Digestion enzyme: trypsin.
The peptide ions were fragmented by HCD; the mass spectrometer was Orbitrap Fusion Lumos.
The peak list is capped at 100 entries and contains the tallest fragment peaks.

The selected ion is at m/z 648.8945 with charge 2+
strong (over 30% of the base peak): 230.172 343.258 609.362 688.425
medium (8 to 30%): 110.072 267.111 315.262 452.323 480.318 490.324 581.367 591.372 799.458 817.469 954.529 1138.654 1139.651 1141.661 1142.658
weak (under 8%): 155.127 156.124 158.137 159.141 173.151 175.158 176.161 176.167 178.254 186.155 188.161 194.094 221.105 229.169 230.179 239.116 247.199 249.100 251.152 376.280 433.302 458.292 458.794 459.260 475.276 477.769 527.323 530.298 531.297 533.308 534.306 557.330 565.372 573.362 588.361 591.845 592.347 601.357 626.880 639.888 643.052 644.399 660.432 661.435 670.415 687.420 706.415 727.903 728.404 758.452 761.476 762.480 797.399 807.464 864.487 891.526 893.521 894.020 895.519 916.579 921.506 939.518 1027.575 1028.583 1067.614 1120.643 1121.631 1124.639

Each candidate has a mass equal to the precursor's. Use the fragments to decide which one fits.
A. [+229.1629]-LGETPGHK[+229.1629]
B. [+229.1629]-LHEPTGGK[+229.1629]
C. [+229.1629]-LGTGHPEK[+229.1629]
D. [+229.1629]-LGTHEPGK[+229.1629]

[+229.1629]-LHEPTGGK[+229.1629], labeled B. How many b and y ions match? 5 for A, 15 for B, 5 for C and 7 for D.

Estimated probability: 99%
Ion assignments: y5 at 688.43; whole tag at 230.17; b3 at 609.36; b1 at 343.26; b2 at 480.32; a1 at 315.26; y6 at 817.47; y7 at 954.53; a3 at 581.37; y3 at 490.32; a2 at 452.32; internal HE at 267.11; y4 at 591.37; y6-H2O at 799.46; H immonium at 110.07; y1 at 376.28; internal HE-CO at 239.12; internal HE-H2O at 249.10; y2 at 433.30; y5-H2O at 670.42; precursor-H2O 2+ at 639.89; b4 at 706.42; y7 2+ at 477.77; b6 at 864.49; b5 at 807.46; b7 at 921.51; y4-H2O at 573.36